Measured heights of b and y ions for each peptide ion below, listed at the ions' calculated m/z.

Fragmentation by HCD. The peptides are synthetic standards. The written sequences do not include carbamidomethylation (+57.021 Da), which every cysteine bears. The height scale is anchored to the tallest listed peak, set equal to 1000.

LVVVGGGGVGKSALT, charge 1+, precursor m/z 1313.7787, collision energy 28
213.160=70 "b2"
519.314=150 "y5"
576.335=330 "y6"
639.382=310 "b8"
675.404=100 "y7"
732.425=90 "y8"
738.451=340 "b9"
789.446=130 "y9"
795.472=120 "b10"
846.468=200 "y10"
903.489=530 "y11"
923.567=230 "b11"
1002.558=350 "y12"
1010.599=400 "b12"
1081.636=570 "b13"
1101.626=270 "y13"
1194.720=1000 "b14"

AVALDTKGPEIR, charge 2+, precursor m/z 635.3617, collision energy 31
171.113=620 "b2"
175.119=320 "y1"
242.150=860 "b3"
288.203=490 "y2"
350.205=20 "b7++"
355.234=80 "b4"
400.735=140 "y7++"
417.246=10 "y3"
458.248=200 "y8++"
470.261=100 "b5"
514.298=180 "y4"
514.790=330 "y9++"
550.309=970 "y10++"
571.320=1000 "y5"
599.843=180 "y11++"
699.404=350 "b7"
756.425=70 "b8"
800.462=610 "y7"
915.489=750 "y8"
982.520=70 "b10"
1028.573=280 "y9"
1099.611=380 "y10"

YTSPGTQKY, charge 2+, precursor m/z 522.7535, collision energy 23
182.081=70 "y1"
265.118=530 "b2"
310.176=50 "y2"
347.182=90 "y6++"
352.150=60 "b3"
390.698=320 "y7++"
432.217=30 "b8++"
438.235=20 "y3"
441.222=30 "y8++"
539.282=20 "y4"
596.304=60 "y5"
693.357=680 "y6"
735.331=40 "b7"
780.389=1000 "y7"
863.426=50 "b8"
881.436=160 "y8"

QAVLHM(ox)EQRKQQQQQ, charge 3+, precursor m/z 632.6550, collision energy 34
147.076=1000 "y1"
200.103=560 "b2"
275.135=230 "y2"
275.161=20 "b5++"
299.171=540 "b3"
403.194=90 "y3"
412.255=40 "b4"
536.286=240 "y8++"
549.314=40 "b5"
555.280=60 "b9++"
600.808=70 "y9++"
619.327=50 "b10++"
659.311=40 "y5"
674.325=270 "y10++"
683.356=100 "b11++"
742.855=660 "y11++"
747.386=190 "b12++"
787.406=50 "y6"
799.397=440 "y12++"
811.415=220 "b13++"
848.931=460 "y13++"
875.444=60 "b14++"
884.450=160 "y14++"
943.507=60 "y7"
1071.565=30 "y8"
1200.608=70 "y9"
1347.643=50 "y10"

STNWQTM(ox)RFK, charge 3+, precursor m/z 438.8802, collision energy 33
147.113=472 "y1"
189.087=625 "b2"
294.181=194 "y2"
299.163=56 "y4++"
303.130=42 "b3"
349.686=125 "y5++"
413.716=181 "y6++"
450.282=236 "y3"
506.755=708 "y7++"
563.777=542 "y8++"
597.318=306 "y4"
614.301=139 "y9++"
698.365=1000 "y5"
826.424=875 "y6"
1012.503=83 "y7"